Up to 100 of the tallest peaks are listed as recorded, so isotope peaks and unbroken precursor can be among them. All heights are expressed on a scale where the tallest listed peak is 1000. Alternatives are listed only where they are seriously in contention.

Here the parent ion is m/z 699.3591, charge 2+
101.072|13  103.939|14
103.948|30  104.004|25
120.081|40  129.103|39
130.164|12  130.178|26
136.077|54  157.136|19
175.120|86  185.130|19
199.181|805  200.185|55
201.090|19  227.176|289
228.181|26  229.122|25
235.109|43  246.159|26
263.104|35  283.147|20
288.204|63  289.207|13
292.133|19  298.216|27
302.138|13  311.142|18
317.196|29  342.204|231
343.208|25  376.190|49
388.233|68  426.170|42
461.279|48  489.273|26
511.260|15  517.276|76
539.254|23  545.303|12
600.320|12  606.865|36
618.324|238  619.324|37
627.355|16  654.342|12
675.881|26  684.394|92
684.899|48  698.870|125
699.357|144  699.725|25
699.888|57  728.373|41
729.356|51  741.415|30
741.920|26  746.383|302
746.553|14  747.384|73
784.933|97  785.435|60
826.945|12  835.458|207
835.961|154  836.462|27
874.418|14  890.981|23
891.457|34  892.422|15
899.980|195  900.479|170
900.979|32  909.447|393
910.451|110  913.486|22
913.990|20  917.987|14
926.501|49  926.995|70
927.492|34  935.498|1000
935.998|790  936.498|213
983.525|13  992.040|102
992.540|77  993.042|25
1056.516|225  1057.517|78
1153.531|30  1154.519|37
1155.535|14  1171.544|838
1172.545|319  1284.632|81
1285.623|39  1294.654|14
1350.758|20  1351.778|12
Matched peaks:
175.12,y1+ +R
246.16,y2+ +A
317.20,y3+ +A
388.23,y4+ +A
517.28,y5+ +E
618.32,y6+ +T
746.38,y7+ +Q
909.45,y8+ +Y
1056.52,y9+ +F
1171.54,y10+ +D
1284.63,y11+ +I
227.18,b2+ +II
342.20,b3+ +D
489.27,b4+ +F
728.37,y7-H2O+
729.36,y7-NH3+
892.42,y8-NH3+
1153.53,y10-H2O+
1154.52,y10-NH3+
199.18,a2+
461.28,a4+
699.36,precursor++
201.09,internal-EA
229.12,internal-ID
235.11,internal-DF-CO
263.10,internal-DF
283.15,internal-FY-CO
292.13,internal-YQ
302.14,internal-TEA
311.14,internal-FY
376.19,internal-IDF
426.17,internal-DFY
539.25,internal-IDFY
101.07,immonium Q
120.08,immonium F
136.08,immonium Y
200.19,a2+ M+1
228.18,b2+ M+1
343.21,b3+ M+1
619.32,y6+ M+1
747.38,y7+ M+1
910.45,y8+ M+1
1057.52,y9+ M+1
1172.55,y10+ M+1
Leading candidate: IIDFYQTEAAAR (prob. 99%)
Elemental formula: C63H96N16O20 | Calculated monoisotopic mass: 1396.6987 Da | Error: +3.6 ppm | Matched intensity: 54% | Backbone bonds with an ion: 11 of 11 | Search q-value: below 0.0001 | Protein match: Anti-sigma F factor antagonist (DEACI_2548, A0A8S0WPQ1) | Taxon: Acididesulfobacillus acetoxydans | Measured neutral mass: 1396.704 Da

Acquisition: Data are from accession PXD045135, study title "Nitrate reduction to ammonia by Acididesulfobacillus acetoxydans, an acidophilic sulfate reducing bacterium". Sample organism: Acididesulfobacillus acetoxydans. Experimental condition: strain: DSM 29876; material: cells; medium: anoxic basal medium with glycerol and yeast extract; time: mid-exponential phase; treatment: sulfate as electron acceptor (20 mM sulfate). Cleaved with trypsin. Acquired on Orbitrap Exploris 480 with HCD.